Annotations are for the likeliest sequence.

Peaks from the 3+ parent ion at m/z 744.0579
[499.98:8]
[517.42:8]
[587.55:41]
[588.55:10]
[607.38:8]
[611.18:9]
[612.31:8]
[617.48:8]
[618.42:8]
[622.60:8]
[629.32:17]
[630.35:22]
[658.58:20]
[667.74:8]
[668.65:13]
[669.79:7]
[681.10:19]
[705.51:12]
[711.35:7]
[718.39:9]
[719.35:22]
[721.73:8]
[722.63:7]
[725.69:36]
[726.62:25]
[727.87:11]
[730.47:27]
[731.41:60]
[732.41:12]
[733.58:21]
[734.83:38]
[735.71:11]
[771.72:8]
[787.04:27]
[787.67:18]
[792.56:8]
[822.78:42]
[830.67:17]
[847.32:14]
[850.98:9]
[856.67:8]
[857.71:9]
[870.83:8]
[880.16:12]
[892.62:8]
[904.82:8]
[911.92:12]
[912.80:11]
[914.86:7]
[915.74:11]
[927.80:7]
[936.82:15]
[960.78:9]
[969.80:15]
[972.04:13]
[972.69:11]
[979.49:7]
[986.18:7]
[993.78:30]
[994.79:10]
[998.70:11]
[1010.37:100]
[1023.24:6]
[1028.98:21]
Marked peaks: 587.55 [y5], 658.58 [y6 +A], 771.72 [y7 +L], 870.83 [y8 +V], 969.80 [y9 +V], 630.35 [b6], 681.10 [b14^2], 730.47 [b15^2 +V], 787.04 [b16^2 +L], 822.78 [b17^2 +A], 972.04 [b20^2 +GEL], 1028.98 [b21^2 +L], 588.55 [y5 iso1]
Hits:
#1 SQDAEVGDGTTTVVVLAGELLR	very likely
Chemical formula: C94H160N26O36
Share of listed intensity explained: 27%
Bonds covered: 8 of 21
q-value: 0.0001
Source protein: T-complex protein 1 subunit eta (SELMODRAFT_168086, D8R5K9)
Protein positions: 87-108
Neutral mass: 2229.152 Da

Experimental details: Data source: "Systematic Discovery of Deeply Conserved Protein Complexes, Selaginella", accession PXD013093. The sample was prepared from Selaginella moellendorffii. Experimental condition: run type: fraction series; material: green tissue; extract: native protein extract, size exclusion chromatography; fraction: SEC fraction 20. Proteins were cut into peptides with trypsin. Note that the instrument was Orbitrap Fusion Lumos. Fragment m/z values are accurate only to about 0.5.